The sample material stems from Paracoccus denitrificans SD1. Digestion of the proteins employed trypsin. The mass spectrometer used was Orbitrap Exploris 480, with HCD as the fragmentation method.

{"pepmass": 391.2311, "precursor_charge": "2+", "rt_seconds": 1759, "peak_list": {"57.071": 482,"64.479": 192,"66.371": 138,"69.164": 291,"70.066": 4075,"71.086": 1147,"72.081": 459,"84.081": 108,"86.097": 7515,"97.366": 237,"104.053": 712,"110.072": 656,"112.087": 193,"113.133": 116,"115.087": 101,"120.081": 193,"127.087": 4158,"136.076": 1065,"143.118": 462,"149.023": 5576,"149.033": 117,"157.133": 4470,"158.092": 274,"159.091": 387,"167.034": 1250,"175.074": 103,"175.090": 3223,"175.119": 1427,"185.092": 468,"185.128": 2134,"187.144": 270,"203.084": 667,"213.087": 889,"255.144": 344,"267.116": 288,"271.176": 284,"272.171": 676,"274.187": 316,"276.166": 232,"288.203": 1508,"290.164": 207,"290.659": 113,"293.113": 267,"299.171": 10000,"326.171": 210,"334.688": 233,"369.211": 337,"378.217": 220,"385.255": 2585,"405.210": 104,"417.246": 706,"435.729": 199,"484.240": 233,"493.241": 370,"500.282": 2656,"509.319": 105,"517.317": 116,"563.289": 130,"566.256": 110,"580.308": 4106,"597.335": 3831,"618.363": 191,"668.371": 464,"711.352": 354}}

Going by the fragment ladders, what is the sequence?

A neutral mass of 780.448 Da follows from the precursor at m/z 391.2311 with charge 2+.

Stepping through the y ions from the C-terminus, beginning from water plus a proton (19.018):
y1 175.119: +156.101 = R
y2 272.171: +97.052 = P
y3 385.255: +113.084 = L/I
y4 500.282: +115.027 = D
y5 597.335: +97.053 = P
y6 668.371: +71.036 = A
Mass difference, last y ion to MH+: 113.08 = L/I

The match is IAPDLPR (calculated mass 780.449 Da). The masses do not tell L from I, so that choice is not read from the ladders.

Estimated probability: 0.99
Matched peaks: 299.171 y5²⁺ | 86.097 L/I immonium | 157.133 a2 | 580.308 y5-NH3 | 70.066 P immonium | 597.335 y5 | 500.282 y4 | 385.255 y3 | 185.128 b2 | 175.119 y1 | 213.087 internal PD | 272.171 y2 | 185.092 internal PD-CO | 668.371 y6 | 255.144 y2-NH3 | 158.092 y1-NH3 | 334.688 y6²⁺ | 326.171 internal PDL | 290.164 y5-H2O²⁺ | 112.087 R-NH3 immonium | 290.659 y5-NH3²⁺